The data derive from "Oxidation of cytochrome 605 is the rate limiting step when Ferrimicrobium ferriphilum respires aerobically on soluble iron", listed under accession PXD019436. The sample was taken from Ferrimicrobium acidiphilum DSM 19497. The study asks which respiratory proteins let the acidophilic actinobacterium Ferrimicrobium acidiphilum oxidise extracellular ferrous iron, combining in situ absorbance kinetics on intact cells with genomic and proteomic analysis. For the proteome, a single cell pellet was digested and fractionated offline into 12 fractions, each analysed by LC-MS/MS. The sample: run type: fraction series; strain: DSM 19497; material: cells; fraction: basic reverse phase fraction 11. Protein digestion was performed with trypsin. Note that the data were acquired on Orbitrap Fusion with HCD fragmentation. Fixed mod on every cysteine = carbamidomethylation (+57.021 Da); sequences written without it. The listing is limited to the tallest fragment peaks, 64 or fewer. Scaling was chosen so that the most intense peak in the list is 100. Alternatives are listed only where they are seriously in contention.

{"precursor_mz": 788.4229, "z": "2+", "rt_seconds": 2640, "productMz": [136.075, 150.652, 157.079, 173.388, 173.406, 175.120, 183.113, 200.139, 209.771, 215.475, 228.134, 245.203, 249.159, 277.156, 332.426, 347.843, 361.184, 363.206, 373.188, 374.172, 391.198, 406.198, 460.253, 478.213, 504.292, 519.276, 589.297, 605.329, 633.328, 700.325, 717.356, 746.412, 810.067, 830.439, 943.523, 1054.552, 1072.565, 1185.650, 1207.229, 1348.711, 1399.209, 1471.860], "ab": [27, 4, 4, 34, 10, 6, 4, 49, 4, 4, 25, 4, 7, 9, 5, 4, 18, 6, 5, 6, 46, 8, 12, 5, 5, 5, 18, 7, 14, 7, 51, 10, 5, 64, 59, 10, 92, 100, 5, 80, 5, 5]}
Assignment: NLYLELLQEVGER
Assignment confidence: 99%
Could also be: none
Mods: none
Formula: C70H114N18O23
Mass error: +0.5 ppm
Share of listed intensity explained: 87%
Source protein: HTH-type transcriptional regulator EthR (ethR, A0A0D8FSX9)
Annotation:
136.075: immonium Y
175.120: y1
200.139: a2
228.134: b2
249.159: int LY-CO
277.156: int LY
361.184: y3
363.206: a3
373.188: b3-H2O
374.172: b3-NH3
391.198: b3
406.198: int YLE
460.253: y4
589.297: y5
605.329: a5
633.328: b5
700.325: y6-NH3
717.356: y6
746.412: b6
830.439: y7
943.523: y8
1054.552: y9-H2O
1072.565: y9
1185.650: y10
1348.711: y11